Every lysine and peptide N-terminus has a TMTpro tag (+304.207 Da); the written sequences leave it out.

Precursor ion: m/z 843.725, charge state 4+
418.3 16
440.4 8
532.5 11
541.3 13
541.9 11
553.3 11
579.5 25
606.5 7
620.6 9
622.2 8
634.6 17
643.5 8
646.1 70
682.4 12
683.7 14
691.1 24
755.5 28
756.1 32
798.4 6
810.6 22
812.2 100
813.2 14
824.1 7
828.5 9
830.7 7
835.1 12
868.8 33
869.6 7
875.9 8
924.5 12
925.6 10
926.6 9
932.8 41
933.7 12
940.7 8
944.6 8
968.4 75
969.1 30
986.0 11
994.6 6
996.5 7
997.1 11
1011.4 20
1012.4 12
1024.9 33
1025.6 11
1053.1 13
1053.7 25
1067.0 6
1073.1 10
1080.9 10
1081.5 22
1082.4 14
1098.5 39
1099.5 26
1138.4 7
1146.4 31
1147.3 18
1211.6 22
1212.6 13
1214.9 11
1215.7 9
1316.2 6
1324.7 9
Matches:
#1 IPQVTTHWLEILQALLLSSNQELQHR (99%)
Modifications: only the fixed ones
Monoisotopic mass: 3370.8686 Da
Intensity explained: 57%
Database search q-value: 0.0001
Precursor neutral mass: 3370.871 Da
Residues whose order the peaks leave open: P2-Q3, E10-I11, N20-Q21, Q24-R26
Assigned peaks:
b1 418.3
y3 440.4
b7++ 541.3
y4 553.3
y10++ 606.5
b8++ 634.6
b3 643.5
y5 682.4
b9++ 691.1
b11++ 812.2
b12++ 868.8
y7 924.5
b13++ 932.8
b6 944.6
b14++ 968.4
y8-NH3 994.6
y17++ 996.5
y8 1011.4
y8 isotope 1012.4
b15++ 1024.9
y18++ 1053.1
b7 or y9-NH3 1081.5
y9 1098.5
y9 isotope 1099.5
y19++ 1146.4
y10 1211.6
y10 isotope 1212.6
y20++ 1214.9
y22++ 1316.2
y11 1324.7

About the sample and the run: Derived from Homo sapiens. Sample details: strain: HEK293T; material: cultured cells; extract: AHA-labelled newly synthesized proteins, streptavidin enrichment. The sample was digested using trypsin. Instrument and fragmentation method: Orbitrap Fusion Lumos, CID. Low-resolution MS/MS; allow 0.5 m/z on fragment masses.